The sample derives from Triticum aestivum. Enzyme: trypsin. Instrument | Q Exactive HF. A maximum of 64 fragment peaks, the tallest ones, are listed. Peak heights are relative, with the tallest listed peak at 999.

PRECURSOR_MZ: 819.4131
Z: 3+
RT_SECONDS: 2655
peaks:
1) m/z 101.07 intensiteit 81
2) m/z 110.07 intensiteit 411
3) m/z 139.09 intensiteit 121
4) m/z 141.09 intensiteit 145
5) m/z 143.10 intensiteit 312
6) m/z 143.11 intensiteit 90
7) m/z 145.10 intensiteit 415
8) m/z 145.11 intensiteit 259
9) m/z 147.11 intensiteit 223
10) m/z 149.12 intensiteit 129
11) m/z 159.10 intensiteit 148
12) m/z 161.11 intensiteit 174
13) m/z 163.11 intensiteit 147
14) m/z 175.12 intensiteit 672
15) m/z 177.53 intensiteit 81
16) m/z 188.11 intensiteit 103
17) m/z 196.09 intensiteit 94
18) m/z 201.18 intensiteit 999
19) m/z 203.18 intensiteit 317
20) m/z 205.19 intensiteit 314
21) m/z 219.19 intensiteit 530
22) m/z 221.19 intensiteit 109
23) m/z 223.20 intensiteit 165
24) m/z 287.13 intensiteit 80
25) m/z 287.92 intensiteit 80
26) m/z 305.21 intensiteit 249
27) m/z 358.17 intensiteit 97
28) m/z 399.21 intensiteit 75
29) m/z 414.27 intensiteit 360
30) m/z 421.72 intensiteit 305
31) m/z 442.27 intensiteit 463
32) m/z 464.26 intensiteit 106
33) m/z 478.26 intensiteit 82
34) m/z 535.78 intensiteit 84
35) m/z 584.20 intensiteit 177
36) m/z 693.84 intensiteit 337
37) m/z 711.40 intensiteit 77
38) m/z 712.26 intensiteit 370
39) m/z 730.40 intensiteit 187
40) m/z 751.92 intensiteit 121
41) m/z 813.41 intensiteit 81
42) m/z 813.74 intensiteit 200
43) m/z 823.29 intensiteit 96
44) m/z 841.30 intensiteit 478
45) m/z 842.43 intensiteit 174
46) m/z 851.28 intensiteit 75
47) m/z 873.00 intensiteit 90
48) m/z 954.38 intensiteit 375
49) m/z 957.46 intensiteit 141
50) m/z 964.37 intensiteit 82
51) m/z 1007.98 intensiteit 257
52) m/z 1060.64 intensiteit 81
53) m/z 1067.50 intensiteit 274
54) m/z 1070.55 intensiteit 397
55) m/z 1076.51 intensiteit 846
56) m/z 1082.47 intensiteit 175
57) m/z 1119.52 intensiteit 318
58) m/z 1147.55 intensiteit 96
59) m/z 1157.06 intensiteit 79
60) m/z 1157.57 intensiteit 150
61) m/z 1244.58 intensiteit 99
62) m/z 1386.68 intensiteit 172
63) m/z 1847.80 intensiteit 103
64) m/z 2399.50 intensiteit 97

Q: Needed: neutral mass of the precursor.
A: The neutral mass is 2455.217 Da, from (m/z − 1.00728) × 3.

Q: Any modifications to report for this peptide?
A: Yes. Modification(s): an iTRAQ 8-plex tag on the N-terminus, an iTRAQ 8-plex tag on K8 and methylthio (MMTS) blocking on C12.

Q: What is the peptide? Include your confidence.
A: {"(+304.21)-HTGQNIDK(+304.21)IEQC(+45.99)MER": 0.99}

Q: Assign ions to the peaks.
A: [(175.12, "y1"), (841.30, "y6"), (442.27, "b1"), (110.07, "Imm-H"), (1070.55, "b7"), (954.38, "y7"), (712.26, "y5"), (414.27, "a1"), (693.84, "y8^2+"), (421.72, "b5^2+"), (1007.98, "y14^2+"), (305.21, "tag ion"), (813.74, "prec-NH3^3+"), (584.20, "y4"), (842.43, "b5"), (1386.68, "y8"), (957.46, "y13^2+"), (751.92, "b8^2+"), (823.29, "y6-H2O"), (873.00, "b10^2+"), (535.78, "b7^2+"), (478.26, "b6^2+"), (813.41, "prec-H2O^3+"), (101.07, "Imm-Q"), (287.13, "y2-NH3")]

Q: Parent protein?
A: ATP-dependent Clp protease proteolytic subunit (CFC21_083623, A0A9R1I987), residues 226 to 240 (other genes whose proteins hold it: 2).